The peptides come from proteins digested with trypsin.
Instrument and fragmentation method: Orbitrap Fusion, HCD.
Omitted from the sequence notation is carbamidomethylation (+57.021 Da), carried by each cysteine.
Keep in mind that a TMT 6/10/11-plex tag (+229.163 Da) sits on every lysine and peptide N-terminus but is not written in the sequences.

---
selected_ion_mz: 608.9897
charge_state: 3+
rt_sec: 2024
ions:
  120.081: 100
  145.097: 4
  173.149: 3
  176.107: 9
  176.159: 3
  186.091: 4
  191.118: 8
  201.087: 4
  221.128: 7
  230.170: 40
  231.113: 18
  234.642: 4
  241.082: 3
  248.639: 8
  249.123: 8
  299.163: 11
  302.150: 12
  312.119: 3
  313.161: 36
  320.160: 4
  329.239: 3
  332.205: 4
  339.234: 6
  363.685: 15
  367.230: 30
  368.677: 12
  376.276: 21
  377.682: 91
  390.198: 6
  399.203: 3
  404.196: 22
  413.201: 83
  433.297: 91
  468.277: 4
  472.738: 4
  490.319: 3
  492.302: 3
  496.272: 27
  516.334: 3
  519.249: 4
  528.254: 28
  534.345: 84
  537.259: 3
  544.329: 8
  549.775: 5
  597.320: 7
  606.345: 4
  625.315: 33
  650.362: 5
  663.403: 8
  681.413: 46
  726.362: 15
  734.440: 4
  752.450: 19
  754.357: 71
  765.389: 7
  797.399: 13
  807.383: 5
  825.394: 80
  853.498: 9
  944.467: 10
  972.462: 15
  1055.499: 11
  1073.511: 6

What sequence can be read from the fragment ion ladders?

The precursor appears at m/z 608.9897 with charge 3+; its neutral mass is 1823.947 Da.

y series (read from the C-terminus; start 19.018, water plus a proton):
y1 376.276: +357.258 = K(+229.16)
y2 433.297: +57.021 = G
y3 534.345: +101.048 = T
y4 681.413: +147.068 = F
y5 752.450: +71.037 = A
y6 853.498: +101.048 = T
Delta (MH+ - last y): 971.46 = a gap, left open

For the b series, read from the N-terminus and start from a proton (1.007):
b1 367.230: +366.223 = H with the terminal +229.16
b2 496.272: +129.042 = E
b3 625.315: +129.043 = E
b4 754.357: +129.042 = E
b5 825.394: +71.037 = A
b6 972.462: +147.068 = F
b7 1073.511: +101.049 = T

It matches HEEEAFTAFTGK, which is 1823.946 Da by calculation.

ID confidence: 0.99
Marked peaks:
immonium F	120.081
y2	433.297
b4^2+	377.682
y3	534.345
b5^2+	413.201
b5	825.394
b4	754.357
y4	681.413
intact tag	230.170
b3^2+	313.161
b3	625.315
b1	367.230
b7-H2O^2+	528.254
b2	496.272
b5-H2O^2+	404.196
y1	376.276
y5	752.450
int FT-H2O	231.113
a4	726.362
b6	972.462
a5	797.399
b4-H2O^2+	368.677
int AFT-H2O	302.150
b7-H2O	1055.499
a6	944.467
y6	853.498
int FT	249.123
b2^2+	248.639
y4-H2O	663.403
int FT-CO	221.128
a3	597.320
a1	339.234
b7	1073.511
b5-H2O	807.383
a2	468.277
y4-H2O^2+	332.205
int AFT	320.160
y5-H2O	734.440
int EA	201.087
y3-H2O	516.334
b7^2+	537.259